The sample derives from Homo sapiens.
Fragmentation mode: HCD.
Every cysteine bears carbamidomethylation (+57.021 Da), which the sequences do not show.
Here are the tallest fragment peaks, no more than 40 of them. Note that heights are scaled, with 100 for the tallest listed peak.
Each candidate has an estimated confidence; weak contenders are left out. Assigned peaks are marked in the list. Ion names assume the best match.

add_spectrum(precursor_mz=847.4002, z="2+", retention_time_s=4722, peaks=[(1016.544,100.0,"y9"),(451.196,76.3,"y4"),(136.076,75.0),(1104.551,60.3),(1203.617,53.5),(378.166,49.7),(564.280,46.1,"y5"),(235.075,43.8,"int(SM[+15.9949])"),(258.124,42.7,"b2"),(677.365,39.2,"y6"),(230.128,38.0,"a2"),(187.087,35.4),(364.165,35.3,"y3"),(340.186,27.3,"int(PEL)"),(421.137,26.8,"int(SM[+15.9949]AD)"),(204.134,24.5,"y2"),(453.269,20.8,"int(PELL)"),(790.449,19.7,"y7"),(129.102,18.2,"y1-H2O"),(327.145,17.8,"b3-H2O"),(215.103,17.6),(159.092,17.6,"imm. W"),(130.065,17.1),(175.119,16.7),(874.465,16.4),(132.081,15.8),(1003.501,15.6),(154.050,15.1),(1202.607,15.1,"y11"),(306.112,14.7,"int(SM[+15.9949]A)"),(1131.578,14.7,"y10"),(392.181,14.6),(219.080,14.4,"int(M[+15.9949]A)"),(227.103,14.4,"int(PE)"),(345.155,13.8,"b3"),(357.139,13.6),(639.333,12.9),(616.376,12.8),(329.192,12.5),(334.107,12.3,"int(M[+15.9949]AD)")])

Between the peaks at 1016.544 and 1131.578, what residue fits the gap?
The gap equals 115.034 and corresponds to aspartate (D), which has a residue mass of 115.027.

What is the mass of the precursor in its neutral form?
It is 1692.786 Da, since (m/z − 1.00728) × 2 gives that value.

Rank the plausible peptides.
{"AWSM[+15.9949]ADPELLLSCGK": "very strong"}

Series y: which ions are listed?
y2, y3, y4, y5, y6, y7, y9, y10 and y11.

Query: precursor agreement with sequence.
Taking 847.3998 as the calculated m/z, the error equals +0.4 ppm.

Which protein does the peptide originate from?
Protein transport protein Sec31A (SEC31A, O94979), residues 267 to 281.